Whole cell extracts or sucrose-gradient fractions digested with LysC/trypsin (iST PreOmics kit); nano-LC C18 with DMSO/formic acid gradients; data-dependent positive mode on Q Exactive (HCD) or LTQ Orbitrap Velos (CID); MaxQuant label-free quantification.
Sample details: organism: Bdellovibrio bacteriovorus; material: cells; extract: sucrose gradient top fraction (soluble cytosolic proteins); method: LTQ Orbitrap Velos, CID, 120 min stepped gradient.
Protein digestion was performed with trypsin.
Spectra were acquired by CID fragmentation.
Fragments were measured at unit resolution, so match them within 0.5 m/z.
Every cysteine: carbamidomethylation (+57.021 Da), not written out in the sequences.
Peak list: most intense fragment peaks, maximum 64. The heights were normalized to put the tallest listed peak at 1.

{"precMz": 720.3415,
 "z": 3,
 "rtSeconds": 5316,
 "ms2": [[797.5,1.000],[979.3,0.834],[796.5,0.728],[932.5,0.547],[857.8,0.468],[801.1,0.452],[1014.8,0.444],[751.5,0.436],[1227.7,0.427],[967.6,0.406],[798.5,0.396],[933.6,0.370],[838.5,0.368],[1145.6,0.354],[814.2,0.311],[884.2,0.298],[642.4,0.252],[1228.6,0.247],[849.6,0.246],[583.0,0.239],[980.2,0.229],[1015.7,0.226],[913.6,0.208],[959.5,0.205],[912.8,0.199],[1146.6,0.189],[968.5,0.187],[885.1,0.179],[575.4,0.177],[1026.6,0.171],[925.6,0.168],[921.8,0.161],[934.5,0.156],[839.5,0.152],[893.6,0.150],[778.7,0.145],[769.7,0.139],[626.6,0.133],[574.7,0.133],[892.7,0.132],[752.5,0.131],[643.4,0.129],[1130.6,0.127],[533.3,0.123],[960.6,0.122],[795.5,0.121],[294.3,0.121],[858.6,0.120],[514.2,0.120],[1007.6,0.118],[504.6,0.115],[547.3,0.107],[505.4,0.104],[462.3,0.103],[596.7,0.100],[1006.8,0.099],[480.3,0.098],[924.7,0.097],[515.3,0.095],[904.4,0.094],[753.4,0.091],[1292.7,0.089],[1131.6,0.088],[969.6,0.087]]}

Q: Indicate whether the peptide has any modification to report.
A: No modification to report.

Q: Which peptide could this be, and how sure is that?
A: MADQLVHHPYESFAASVEK (confidence 90%)

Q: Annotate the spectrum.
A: y4 at 462.3, y5 at 533.3, y7 or y13++ at 751.5, b13++ at 778.7, b7 at 795.5, y14++ at 801.1, b14++ at 814.2, y8 at 838.5, y8 iso1 at 839.5, b15++ at 849.6, y15++ at 857.8, b16-H2O++ at 884.2, y16++ at 921.8, b8 at 932.5, b8 iso1 at 933.6, y9 at 967.6, y9 iso1 at 968.5, y17++ at 979.3, y18++ at 1014.8, y10 at 1130.6, y10 iso1 at 1131.6, y11 at 1227.7, y11 iso1 at 1228.6

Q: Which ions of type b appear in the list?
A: b7, b8, b13, b14 and b15.

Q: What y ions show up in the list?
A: y4, y5, y8, y9, y10, y11, y14, y15, y16, y17 and y18.